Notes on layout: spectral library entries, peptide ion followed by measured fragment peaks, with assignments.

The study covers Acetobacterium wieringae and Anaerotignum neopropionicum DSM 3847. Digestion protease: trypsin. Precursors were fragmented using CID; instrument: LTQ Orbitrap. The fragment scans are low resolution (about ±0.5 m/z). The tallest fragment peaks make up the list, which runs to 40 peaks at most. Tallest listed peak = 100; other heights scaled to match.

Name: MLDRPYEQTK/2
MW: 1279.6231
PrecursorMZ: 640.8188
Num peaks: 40
217.1 6 a2
248.1 7 y2
358.3 11 y3-H2O
359.3 12 y3-NH3
452.3 9 y7-H2O^2
461.5 73 y7^2
487.4 6
516.3 19 b4
517.4 10
518.9 7 y8^2
546.0 7
559.2 7
608.9 10
614.9 7
619.1 9
620.2 6
620.9 13
623.5 30
632.1 100 precursor-H2O^2
633.1 9
765.4 21 y6
766.6 6
775.5 7
776.5 22 b6
777.4 8 b6 M+1
904.1 6
905.4 65 b7
906.6 21 b7 M+1
921.6 7 y7
1005.7 9
1019.5 9 y8-NH3
1033.4 55 b8
1034.5 21 b8 M+1
1036.6 8 y8
1090.3 11
1116.5 8 b9-H2O
1117.6 8
1134.6 31 b9
1135.5 14 b9 M+1
1152.5 10
Conf.: almost certain

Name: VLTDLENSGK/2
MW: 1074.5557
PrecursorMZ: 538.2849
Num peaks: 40
185.1 3 a2
213.2 3 b2
260.5 1
314.2 2
405.4 3 y4
410.9 2
421.9 2
423.2 1
424.2 1
431.2 1
432.3 2
437.9 1
439.2 2
472.1 1
475.2 2
480.0 2
487.7 1
488.7 2
501.7 2
505.5 2
506.8 1
510.4 2
511.2 2
515.7 2
516.4 2
517.5 2
520.1 4
521.2 8
524.3 2
529.3 100 precursor-H2O^2
530.3 4
531.7 2
647.1 2
705.6 2
707.1 3
762.3 3 y7
847.7 1
863.5 33 y8
929.6 1
959.6 1
Conf.: almost certain

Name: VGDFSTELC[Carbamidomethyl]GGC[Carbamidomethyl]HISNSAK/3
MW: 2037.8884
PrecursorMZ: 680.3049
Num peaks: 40
246.0 5
274.0 7
345.3 13
391.2 12 a4
419.3 6
444.2 7
460.2 5
498.2 9
506.4 6
515.8 11 y10^2
595.7 19 y11^2
604.1 7
622.4 7
652.4 30 y12^2
668.7 13
671.1 20
708.0 9 y13-H2O^2
717.0 23 y13^2
754.4 15
755.4 6
767.4 56 y14^2 or b14^2
768.0 14
772.5 15
784.3 18
785.0 8
792.7 5
802.2 9
811.0 100 y15^2 or b15^2
884.4 43 y16^2
885.1 14
914.4 32
915.4 16
941.5 5
942.2 45 y17^2
970.6 59 y18^2
1013.5 11 y10-NH3
1084.6 14
1085.5 8
1114.5 7
1115.5 6
Conf.: almost certain

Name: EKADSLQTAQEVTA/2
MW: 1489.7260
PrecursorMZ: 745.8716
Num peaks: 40
529.3 21 y5-H2O
546.9 7
586.7 7
592.4 10
626.4 13 b6-H2O
628.1 15
632.7 16
636.6 8
641.8 46
642.7 7
644.3 14 b6
650.9 41 b12^2
657.2 9
674.6 9
678.6 7
683.3 19
684.0 13
692.5 100
701.4 45 b13^2
719.3 26 y7
727.9 64
736.0 15
737.0 24 precursor-H2O^2
754.3 12 b7-H2O
772.6 20 b7
837.3 9
847.3 19 y8
855.4 8 b8-H2O
873.4 15 b8
926.4 7 b9-H2O
944.6 17 b9
960.4 7 y9
1054.5 10 b10-H2O
1072.6 20 b10
1183.3 11
1201.5 16 b11
1233.4 10 y12
1282.1 8
1282.7 19 b12-H2O
1300.5 44 b12
Conf.: almost certain

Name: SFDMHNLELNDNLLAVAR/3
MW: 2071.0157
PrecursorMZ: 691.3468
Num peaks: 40
345.2 14 y3
416.3 80 y4
529.4 81 y5
544.6 14 b9^2
549.7 13
640.0 18
642.5 13 y6
655.1 13
658.6 24
663.5 14
672.7 18
679.9 16
682.1 15
707.5 14
756.4 24 y7
763.2 43
763.9 62
772.4 100 b13^2
791.6 15
806.5 13
809.5 21
811.4 32
815.7 17
819.7 24
820.5 14
829.0 40 b14^2
845.6 16 b7
853.2 31 y15-H2O^2
855.2 13
858.8 19
864.4 15 b15^2
871.8 20
893.1 26
905.7 22
913.8 19
919.5 23 y16^2
949.5 20 b17^2
953.6 14
974.5 23 b8
1087.5 15 b9
Conf.: almost certain